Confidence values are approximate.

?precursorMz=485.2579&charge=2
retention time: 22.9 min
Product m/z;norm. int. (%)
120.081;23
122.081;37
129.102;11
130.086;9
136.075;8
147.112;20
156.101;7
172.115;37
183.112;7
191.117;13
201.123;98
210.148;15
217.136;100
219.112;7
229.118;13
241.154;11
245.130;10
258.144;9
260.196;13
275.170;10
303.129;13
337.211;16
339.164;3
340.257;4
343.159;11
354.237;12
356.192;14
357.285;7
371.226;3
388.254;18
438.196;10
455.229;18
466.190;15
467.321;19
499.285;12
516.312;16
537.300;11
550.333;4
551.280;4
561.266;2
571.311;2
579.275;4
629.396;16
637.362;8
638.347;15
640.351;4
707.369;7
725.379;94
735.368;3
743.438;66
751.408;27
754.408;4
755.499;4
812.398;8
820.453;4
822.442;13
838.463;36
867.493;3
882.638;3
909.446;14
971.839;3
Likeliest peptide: MLSTNYLK
Confidence: high, 99%
Other possibilities: none
Modified residues: none
Monoisotopic mass: 968.5001 Da
Matched intensity: 36%
From protein: SNF2 family chromodomain helicase-DNA-binding protein (SS50377_12970, V6M1F1)
Residues: 733-740
Protein's organism: Spironucleus salmonicida
Precursor neutral mass: 968.501 Da
Order not fixed by the main ion series: N5-Y6
What each peak is:
  129.102 y1-H2O
  130.086 y1-NH3
  136.075 Y immonium
  147.112 y1
  217.136 a2
  245.130 b2
  260.196 y2
  303.129 int(STN)
  466.190 int(STNY)
  537.300 y4
  638.347 y5
  707.369 y6-H2O
  725.379 y6
  820.453 y7-H2O
  838.463 y7

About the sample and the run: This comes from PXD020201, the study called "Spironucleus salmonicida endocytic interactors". Biological source: Spironucleus salmonicida. Native anti-HA co-immunoprecipitation from wild-type and HA-CHC transgenic S. salmonicida trophozoites without cross-linking; SDS-PAGE, Instant blue staining, in-gel trypsin digestion; label-free LC-MS/MS on Orbitrap Fusion Lumos; Scaffold spectral-count filtering. The sample: extract: native anti-HA co-immunoprecipitation eluate. The proteins underwent trypsin digestion. The mass spectrometer used for acquisition was Orbitrap Fusion Lumos.